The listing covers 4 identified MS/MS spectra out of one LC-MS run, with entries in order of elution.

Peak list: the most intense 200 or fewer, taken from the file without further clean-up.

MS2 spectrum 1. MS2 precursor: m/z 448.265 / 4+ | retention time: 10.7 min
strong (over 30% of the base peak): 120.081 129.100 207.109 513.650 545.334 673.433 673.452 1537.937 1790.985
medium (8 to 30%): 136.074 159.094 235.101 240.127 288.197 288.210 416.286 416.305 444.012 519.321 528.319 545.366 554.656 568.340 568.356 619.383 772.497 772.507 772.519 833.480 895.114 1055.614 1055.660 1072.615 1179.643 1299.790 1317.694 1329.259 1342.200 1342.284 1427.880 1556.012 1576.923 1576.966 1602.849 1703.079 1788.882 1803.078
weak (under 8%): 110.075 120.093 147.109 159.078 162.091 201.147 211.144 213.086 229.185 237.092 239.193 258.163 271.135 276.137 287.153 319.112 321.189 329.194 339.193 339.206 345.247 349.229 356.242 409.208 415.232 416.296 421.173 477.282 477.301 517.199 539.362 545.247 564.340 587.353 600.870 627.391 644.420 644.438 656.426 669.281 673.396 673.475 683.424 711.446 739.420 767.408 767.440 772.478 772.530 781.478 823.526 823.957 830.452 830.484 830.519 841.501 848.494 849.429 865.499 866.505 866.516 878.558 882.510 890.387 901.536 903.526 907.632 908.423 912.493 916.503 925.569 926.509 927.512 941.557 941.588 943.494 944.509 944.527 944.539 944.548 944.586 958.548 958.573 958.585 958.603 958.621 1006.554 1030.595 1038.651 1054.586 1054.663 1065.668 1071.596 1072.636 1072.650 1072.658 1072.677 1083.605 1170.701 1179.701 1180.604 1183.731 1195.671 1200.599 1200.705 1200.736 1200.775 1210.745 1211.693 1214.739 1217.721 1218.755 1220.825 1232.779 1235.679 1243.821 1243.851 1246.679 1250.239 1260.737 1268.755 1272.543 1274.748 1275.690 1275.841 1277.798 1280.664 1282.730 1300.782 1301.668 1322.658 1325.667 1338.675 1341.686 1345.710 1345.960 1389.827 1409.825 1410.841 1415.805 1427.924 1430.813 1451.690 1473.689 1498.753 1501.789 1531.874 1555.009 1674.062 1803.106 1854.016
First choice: SFQKVKNWVKELRK - 99%
Molecular formula: C83H136N24O20
Intensity explained: 40%
Protein: Ras-related protein Rab-21 (RAB21, Q9UL25)
Position in protein: 106-119
Residues the ladder does not order: L12-R13
What each peak is: 120.081 immonium F; 129.100 y1-H2O; 147.109 y1; 159.094 immonium W; 207.109 a2; 235.101 b2; 258.163 y6+++; 276.137 internal-FQ; 287.153 b5-NH3++; 416.296 y3; 444.012 precursor-NH3++++; 519.321 y12+++; 528.319 y4-NH3; 545.334 y4; 568.340 y13+++; 600.870 y9++; 656.426 y5-NH3; 673.433 y5; 772.507 y6; 941.557 y7-NH3; 958.585 y7; 1054.586 y8-H2O; 1055.614 y8-NH3; 1072.636 y8; 1183.731 y9-NH3; 1200.705 y9; 1282.730 y10-NH3; 1299.790 y10; 1300.782 y10 isotope; 1409.825 y11-H2O; 1410.841 y11-H2O isotope; 1427.880 y11; 1537.937 y12-H2O; 1703.079 y13

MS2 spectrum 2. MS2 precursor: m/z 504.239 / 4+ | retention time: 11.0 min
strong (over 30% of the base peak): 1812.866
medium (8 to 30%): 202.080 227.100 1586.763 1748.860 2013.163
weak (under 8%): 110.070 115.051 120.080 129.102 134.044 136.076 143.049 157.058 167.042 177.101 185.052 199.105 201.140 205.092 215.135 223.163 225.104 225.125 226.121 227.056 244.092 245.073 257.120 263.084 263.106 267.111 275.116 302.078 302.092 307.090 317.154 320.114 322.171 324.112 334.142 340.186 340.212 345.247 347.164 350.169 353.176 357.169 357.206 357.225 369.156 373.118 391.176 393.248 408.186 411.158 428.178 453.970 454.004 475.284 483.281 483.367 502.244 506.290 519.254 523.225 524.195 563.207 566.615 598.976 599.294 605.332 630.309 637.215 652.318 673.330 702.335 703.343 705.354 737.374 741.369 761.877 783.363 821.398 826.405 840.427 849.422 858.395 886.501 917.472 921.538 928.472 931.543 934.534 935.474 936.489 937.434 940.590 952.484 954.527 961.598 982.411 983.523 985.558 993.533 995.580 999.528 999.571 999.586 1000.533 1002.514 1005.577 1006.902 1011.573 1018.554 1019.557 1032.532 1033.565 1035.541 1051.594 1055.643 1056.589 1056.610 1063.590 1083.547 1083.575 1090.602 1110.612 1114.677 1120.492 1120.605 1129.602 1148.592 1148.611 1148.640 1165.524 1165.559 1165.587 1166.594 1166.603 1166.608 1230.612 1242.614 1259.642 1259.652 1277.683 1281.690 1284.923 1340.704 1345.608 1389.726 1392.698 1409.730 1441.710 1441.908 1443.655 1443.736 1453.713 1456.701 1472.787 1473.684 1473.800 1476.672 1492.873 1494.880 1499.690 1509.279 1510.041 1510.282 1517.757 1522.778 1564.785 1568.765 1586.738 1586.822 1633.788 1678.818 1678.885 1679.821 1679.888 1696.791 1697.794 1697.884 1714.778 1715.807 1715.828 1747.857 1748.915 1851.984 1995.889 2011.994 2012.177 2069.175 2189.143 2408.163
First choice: SNPEIQDFM[Oxidation]RKKGFGED - 99%
Molecular formula: C86H132N24O30S
Intensity explained: 50%
Protein: Beta-hexosaminidase subunit alpha (HEXA, P06865)
Position in protein: 331-347
Residues the ladder does not order: S1-N2, R10-K11, G13-F14
What each peak is: 120.080 immonium F; 134.044 y1; 185.052 b2-NH3; 199.105 internal-PE-CO; 202.080 b2; 227.100 internal-PE; 244.092 internal-QD; 245.073 y2-H2O; 263.084 y2; 263.106 internal-DF; 302.092 y3-H2O; 320.114 y3; 322.171 internal-PEI-H2O; 334.142 internal-FGE; 340.186 internal-PEI; 411.158 b4-NH3; 428.178 b4; 453.970 y15++++; 524.195 y5; 652.318 y6; 673.330 y11++; 737.374 b12-NH3++; 826.405 y14-CH4SO++; 849.422 y14-H2O++; 858.395 y14++; 936.489 y8; 1083.547 y9; 1166.594 y10-CH4SO; 1230.612 y10; 1345.608 y11; 1456.701 y12-NH3; 1472.787 b12-H2O; 1473.684 y12; 1473.800 b12-H2O isotope; 1522.778 y13-CH4SO; 1568.765 y13-H2O; 1586.763 y13; 1697.794 y14-H2O; 1715.807 y14; 1748.860 y15-CH4SO; 1812.866 y15

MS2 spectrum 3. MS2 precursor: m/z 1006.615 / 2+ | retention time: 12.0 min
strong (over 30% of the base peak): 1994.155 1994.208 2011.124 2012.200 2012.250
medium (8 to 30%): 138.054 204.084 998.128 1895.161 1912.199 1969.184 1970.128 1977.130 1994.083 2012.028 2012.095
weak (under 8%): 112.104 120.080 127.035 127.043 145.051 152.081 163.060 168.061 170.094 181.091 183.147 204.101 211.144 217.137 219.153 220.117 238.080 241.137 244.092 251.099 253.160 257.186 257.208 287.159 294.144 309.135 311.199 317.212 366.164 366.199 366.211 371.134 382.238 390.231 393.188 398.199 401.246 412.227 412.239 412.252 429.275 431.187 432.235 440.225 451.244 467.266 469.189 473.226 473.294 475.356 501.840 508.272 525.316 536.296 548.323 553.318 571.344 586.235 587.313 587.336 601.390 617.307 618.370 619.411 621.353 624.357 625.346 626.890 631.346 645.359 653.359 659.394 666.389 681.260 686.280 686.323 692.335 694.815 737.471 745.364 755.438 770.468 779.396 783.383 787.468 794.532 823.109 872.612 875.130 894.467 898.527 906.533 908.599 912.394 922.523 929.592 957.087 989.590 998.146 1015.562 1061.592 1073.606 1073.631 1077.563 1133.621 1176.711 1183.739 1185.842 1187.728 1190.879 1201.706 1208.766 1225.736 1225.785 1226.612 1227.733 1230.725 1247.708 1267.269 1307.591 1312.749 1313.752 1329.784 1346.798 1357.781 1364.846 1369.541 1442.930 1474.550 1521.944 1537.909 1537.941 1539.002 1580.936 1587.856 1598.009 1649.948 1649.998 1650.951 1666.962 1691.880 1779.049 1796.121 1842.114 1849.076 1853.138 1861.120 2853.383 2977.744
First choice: GPRELLKKFRQARSQVV - 90%
Molecular formula: C89H154N30O23
Intensity explained: 21%
Protein: Procollagen-lysine,2-oxoglutarate 5-dioxygenase 1 (PLOD1, Q02809)
Position in protein: 109-125
Residues the ladder does not order: G1-P2, R3-E4, K7-R10, A12-R13, S14-Q15
What each peak is: 120.080 immonium F; 412.227 a4; 432.235 y4; 440.225 b4; 525.316 a5; 536.296 b5-NH3; 553.318 b5; 571.344 y5-NH3; 659.394 y6; 666.389 b6; 787.468 y7; 898.527 b15++; 929.592 y15++; 1073.606 y9-NH3; 1201.706 y10-NH3; 1208.766 b10-NH3; 1225.736 b10; 1329.784 y11-NH3; 1346.798 y11; 1580.936 b13; 1649.948 b14-H2O; 1650.951 b14-NH3; 1779.049 b15-NH3; 1895.161 b16; 2012.200 precursor

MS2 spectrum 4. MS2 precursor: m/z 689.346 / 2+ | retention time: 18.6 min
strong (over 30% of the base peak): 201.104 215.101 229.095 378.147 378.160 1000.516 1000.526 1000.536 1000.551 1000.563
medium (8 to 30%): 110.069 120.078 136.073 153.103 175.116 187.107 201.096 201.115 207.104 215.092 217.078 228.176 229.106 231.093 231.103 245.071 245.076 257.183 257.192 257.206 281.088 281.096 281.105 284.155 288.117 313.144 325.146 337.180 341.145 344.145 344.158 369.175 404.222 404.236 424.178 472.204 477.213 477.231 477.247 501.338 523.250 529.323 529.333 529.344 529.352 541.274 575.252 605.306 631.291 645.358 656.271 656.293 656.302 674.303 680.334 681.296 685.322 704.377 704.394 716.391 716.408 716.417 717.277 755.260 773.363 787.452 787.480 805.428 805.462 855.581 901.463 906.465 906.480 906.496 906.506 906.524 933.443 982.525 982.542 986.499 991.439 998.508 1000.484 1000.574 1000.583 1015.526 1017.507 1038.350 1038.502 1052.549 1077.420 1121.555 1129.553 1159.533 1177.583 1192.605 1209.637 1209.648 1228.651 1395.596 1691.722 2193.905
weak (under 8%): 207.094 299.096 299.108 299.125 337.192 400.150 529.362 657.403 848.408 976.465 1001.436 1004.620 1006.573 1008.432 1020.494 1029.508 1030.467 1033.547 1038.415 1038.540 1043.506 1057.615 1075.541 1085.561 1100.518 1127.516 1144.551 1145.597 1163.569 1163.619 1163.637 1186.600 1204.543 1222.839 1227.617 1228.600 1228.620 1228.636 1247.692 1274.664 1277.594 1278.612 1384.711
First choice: VDEQTTVKVPMM - 99%
Molecular formula: C58H100N14O20S2
Intensity explained: 22%
Protein: Alpha-1-antiproteinase (SERPINA1, P34955)
Position in protein: 232-243
Residues the ladder does not order: none
What each peak is: 187.107 a2; 215.101 b2; 281.096 y2; 344.145 b3; 378.147 y3; 472.204 b4; 477.213 y4; 605.306 y5; 631.291 y11-NH3++; 656.293 b6-H2O; 674.303 b6; 680.334 precursor-H2O++; 704.377 y6; 773.363 b7; 805.428 y7; 901.463 b8; 906.480 y8; 982.525 b9-H2O; 1000.526 b9; 1017.507 y9-NH3; 1145.597 y10-H2O; 1163.569 y10; 1228.651 b11; 1278.612 y11

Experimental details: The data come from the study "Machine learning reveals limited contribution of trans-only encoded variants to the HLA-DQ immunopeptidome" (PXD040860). organism=Homo sapiens. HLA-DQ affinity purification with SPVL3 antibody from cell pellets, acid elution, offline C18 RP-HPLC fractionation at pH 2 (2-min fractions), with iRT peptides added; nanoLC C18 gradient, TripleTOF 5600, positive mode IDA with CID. The sample: run type: fraction series; strain: IHW09060; material: HLA-homozygous B lymphoblastoid cells; medium: RPMI with 15% fetal bovine serum and sodium pyruvate; extract: HLA-DQ-bound peptides (SPVL3 antibody affinity eluate); fraction: RP-HPLC fraction 21. Protease treatment was omitted before the peptides were measured. The experiment used TripleTOF 5600 as its mass spectrometer.